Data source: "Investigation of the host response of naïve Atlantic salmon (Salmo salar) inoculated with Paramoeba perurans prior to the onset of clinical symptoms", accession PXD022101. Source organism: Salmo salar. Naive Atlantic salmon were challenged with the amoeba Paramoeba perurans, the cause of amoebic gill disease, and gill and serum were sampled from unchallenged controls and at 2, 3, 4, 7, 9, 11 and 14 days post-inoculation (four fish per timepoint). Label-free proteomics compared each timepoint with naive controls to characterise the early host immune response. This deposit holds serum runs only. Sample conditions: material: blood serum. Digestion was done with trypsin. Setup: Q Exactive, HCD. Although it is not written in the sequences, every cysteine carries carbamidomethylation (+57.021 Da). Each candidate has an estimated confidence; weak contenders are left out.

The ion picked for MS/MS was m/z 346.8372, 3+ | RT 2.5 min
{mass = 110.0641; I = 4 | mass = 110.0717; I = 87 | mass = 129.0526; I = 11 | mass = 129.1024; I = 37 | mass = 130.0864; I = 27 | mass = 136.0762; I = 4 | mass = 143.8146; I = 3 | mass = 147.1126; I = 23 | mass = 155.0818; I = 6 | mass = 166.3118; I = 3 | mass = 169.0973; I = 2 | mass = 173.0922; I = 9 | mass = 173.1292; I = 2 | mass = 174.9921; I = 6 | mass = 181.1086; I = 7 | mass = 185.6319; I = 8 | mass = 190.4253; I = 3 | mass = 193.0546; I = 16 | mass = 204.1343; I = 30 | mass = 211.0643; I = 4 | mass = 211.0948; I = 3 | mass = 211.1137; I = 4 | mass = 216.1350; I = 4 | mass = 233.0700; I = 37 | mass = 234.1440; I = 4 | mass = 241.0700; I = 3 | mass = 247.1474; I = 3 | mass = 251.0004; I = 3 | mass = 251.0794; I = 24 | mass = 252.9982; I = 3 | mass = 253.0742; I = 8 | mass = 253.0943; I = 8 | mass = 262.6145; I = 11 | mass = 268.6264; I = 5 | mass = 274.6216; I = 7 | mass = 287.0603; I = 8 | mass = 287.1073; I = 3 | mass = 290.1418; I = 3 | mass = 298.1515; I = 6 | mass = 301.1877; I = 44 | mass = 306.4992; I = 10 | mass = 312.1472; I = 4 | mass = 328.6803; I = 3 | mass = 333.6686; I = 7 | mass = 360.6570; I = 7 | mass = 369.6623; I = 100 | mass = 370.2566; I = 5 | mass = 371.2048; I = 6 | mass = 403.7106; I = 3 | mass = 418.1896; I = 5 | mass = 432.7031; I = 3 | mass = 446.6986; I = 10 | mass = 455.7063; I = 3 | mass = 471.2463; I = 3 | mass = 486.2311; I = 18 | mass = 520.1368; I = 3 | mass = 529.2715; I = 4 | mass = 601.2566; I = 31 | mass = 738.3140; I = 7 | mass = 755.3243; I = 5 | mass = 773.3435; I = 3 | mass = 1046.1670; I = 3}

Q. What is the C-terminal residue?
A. Lysine, symbol K.

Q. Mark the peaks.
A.
110.0717: Imm-H
129.1024: y1-H2O
130.0864: y1-NH3
147.1126: y1
155.0818: int PG
204.1343: y2
253.0943: b2
262.6145: b4²⁺
301.1877: y3
312.1472: b5²⁺
360.6570: b6-H2O²⁺
369.6623: b6²⁺
371.2048: int DRV
418.1896: b7²⁺
446.6986: b8²⁺
486.2311: int DDRV
738.3140: b6

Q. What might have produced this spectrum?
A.
- HDDRVDPGK - very strong

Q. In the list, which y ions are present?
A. y1, y2 and y3.

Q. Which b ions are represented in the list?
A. b2, b4, b5, b6, b7 and b8.

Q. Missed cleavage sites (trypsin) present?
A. Cleavage did not occur after R4; the total is 1.

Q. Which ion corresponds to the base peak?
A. At m/z 369.6623 the ion is b6²⁺, which denotes the first 6 residues (HDDRVD), charge 2+.